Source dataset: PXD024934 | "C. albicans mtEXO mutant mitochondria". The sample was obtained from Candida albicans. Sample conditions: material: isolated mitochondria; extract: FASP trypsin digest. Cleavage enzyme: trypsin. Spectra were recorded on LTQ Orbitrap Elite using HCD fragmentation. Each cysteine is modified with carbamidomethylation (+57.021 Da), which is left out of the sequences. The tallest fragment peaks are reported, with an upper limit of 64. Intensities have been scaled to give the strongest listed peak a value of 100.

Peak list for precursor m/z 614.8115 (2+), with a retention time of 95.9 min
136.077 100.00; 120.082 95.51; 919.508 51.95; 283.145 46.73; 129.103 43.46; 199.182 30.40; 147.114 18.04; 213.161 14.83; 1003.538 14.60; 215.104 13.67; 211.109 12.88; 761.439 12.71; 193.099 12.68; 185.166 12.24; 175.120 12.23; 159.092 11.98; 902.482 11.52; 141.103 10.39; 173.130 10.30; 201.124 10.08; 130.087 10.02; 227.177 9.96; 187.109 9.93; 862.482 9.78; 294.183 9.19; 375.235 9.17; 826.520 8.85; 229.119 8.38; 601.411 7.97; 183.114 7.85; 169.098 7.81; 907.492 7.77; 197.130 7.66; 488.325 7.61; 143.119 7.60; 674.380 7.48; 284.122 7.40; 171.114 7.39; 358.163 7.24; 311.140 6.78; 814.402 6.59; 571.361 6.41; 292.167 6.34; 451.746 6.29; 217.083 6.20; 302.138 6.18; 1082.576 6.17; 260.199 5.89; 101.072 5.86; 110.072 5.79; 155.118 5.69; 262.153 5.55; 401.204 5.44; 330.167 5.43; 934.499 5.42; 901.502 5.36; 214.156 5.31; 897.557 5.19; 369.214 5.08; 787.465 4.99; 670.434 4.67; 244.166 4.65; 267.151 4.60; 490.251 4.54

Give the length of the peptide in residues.
Residues: 10.

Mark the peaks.
y2 +KF at 294.183, y6 at 814.402, b2 +VD at 215.104, b3 +S at 302.138, b3-H2O at 284.122, a2 at 187.109, internal-VEE at 358.163, imm F at 120.082, imm Y at 136.077

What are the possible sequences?
VDSIVEEYKF
Match confidence: very high
Likely also present: FYGTCLLISR, charge 2, m/z 615.32; its peaks: y1 at 175.120, y2 at 262.153, b2 at 311.140, y3 at 375.235, y4 at 488.325, y5 at 601.411, y6 at 761.439, y7 at 862.482, y8 at 919.508, y9 at 1082.576